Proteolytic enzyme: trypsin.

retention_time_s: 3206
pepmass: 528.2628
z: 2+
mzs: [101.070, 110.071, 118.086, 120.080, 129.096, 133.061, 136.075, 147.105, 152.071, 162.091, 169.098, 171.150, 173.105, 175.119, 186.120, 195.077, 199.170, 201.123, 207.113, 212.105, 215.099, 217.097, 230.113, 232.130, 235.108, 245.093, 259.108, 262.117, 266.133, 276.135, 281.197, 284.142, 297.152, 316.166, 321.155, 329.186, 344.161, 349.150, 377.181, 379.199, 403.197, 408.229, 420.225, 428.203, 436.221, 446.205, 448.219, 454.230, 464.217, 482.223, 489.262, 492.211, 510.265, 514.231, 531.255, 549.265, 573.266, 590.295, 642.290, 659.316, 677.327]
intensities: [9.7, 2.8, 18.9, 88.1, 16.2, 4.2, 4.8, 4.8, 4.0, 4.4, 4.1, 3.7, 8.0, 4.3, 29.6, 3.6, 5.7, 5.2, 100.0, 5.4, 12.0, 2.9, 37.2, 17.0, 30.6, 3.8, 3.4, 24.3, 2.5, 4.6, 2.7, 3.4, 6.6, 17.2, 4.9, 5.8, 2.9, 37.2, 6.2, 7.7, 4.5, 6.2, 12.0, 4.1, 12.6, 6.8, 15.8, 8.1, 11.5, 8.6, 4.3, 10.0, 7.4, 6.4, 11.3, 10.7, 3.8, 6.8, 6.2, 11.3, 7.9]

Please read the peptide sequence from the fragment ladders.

The 2+ precursor ion, m/z 528.2628, has neutral mass 1054.511 Da.

Reading the y ions from the C-terminus, with water plus a proton (19.018) as the start:
y1 118.086: +99.068 = V
y2 232.130: +114.044 = N
y3 379.199: +147.069 = F
From the last y ion to the intact peptide (MH+): 676.32 = a gap, not read here

The b ladder begins at 1.007 (a proton) and is read from the N-terminus:
b2 235.108: +234.101 = a gap that fits A + Y, or F + S, or H + P (order open)
b3 349.150: +114.042 = N
b4 448.219: +99.069 = V
b5 549.265: +101.046 = T
b6 677.327: +128.062 = Q
How far from the last b ion to MH+ minus water? 360.18 = a gap, not read here

Partial sequence: <234.101>NVTQFNV.

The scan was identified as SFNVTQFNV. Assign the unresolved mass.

SF weighs 234.100, for the gap of 234.101.
Total: 1054.508 Da calculated, 1054.511 Da from the precursor.

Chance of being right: 0.99
Identified fragments:
101.070 → Q immonium
118.086 → y1
120.080 → F immonium
201.123 → int(VT)
207.113 → a2
215.099 → y2-NH3
217.097 → b2-H2O
230.113 → int(TQ)
232.130 → y2
235.108 → b2
262.117 → int(FN)
276.135 → int(QF)
321.155 → a3
349.150 → b3
377.181 → int(TQF)
379.199 → y3
420.225 → a4
448.219 → b4
531.255 → b5-H2O
549.265 → b5
590.295 → y5-H2O
659.316 → b6-H2O
677.327 → b6